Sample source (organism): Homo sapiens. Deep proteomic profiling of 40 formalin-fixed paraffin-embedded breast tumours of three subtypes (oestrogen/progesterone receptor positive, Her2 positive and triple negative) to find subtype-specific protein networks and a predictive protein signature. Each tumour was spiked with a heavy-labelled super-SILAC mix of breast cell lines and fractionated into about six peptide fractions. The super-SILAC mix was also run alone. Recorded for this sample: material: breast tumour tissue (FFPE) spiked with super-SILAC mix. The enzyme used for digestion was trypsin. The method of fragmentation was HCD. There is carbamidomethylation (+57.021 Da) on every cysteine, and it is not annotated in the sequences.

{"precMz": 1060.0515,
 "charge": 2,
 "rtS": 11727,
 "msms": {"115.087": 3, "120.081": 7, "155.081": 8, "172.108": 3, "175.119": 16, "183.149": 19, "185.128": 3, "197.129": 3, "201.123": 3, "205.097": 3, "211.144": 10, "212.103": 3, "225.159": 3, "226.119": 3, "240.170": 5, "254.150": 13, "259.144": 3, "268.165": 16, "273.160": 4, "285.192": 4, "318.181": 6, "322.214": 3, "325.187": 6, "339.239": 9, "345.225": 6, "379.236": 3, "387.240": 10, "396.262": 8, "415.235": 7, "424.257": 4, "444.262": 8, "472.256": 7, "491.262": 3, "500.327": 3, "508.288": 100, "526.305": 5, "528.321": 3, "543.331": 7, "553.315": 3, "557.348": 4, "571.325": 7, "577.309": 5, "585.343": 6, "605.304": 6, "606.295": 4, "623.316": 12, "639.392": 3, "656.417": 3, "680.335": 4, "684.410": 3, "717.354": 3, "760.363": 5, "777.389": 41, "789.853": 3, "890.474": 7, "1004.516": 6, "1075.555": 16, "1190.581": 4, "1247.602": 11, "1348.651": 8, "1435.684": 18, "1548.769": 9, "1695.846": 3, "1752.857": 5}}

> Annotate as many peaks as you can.
* 120.08 = imm F
* 155.08 = int(GP)
* 175.12 = y1
* 183.15 = int(PL-CO)
* 201.12 = int(LS)
* 205.10 = int(GF)
* 211.14 = int(PL)
* 254.15 = b3
* 268.17 = int(GPL)
* 318.18 = int(LGF)
* 325.19 = int(NLP)
* 345.23 = y3
* 396.26 = a5
* 415.24 = int(PLGF)
* 424.26 = b5
* 491.26 = y4-NH3
* 508.29 = y4
* 528.32 = int(PLGFL)
* 543.33 = a6
* 553.32 = b6-H2O
* 571.33 = b6
* 606.30 = y5-NH3
* 623.32 = y5
* 656.42 = a7
* 680.34 = y6
* 684.41 = b7
* 760.36 = y7-NH3
* 777.39 = y7
* 890.47 = y8
* 1004.52 = y9
* 1075.56 = y10
* 1190.58 = y11
* 1247.60 = y12
* 1348.65 = y13
* 1435.68 = y14
* 1548.77 = y15
* 1695.85 = y16
* 1752.86 = y17

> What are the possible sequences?
VGPLGFLSTGDANLPGN[Deamidated]YGLR
Probability correct: 0.99

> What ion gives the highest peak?
m/z 508.288 represents y4, namely the last 4 residues (YGLR), charge 1+.

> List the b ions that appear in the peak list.
b3, b5, b6 and b7.

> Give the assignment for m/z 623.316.
The peak at m/z 623.316 is y5: the last 5 residues (NYGLR), charge 1+.